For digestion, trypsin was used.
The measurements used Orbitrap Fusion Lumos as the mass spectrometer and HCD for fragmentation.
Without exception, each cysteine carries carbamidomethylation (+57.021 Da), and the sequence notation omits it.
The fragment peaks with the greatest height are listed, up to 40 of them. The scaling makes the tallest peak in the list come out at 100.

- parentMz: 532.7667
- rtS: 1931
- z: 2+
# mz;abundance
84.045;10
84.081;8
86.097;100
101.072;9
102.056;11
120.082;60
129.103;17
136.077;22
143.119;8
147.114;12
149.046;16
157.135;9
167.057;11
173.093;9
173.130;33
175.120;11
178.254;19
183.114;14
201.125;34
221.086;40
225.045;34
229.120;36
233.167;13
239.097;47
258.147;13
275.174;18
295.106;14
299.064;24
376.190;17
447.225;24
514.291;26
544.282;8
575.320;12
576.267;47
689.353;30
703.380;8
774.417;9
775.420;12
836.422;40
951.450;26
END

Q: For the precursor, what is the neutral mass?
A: Multiplying (m/z − 1.00728) by 2 gives a neutral mass of 1063.519 Da.

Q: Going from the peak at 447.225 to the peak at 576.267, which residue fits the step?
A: Gap 129.042: glutamate (E), residue mass 129.043.

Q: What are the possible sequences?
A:
1. LDFLEGDQK - very high, 99%

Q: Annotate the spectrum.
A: 84.05 is immonium E-H2O; 84.08 is immonium K-NH3; 86.10 is immonium L/I; 101.07 is immonium Q; 102.06 is immonium E; 120.08 is immonium F; 129.10 is y1-H2O; 147.11 is y1; 201.13 is a2; 229.12 is b2; 258.15 is y2-NH3; 275.17 is y2; 376.19 is b3; 447.23 is y4; 576.27 is y5; 689.35 is y6; 836.42 is y7; 951.45 is y8

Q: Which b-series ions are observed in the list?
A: b2 and b3.

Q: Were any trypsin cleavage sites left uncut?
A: Count: 0.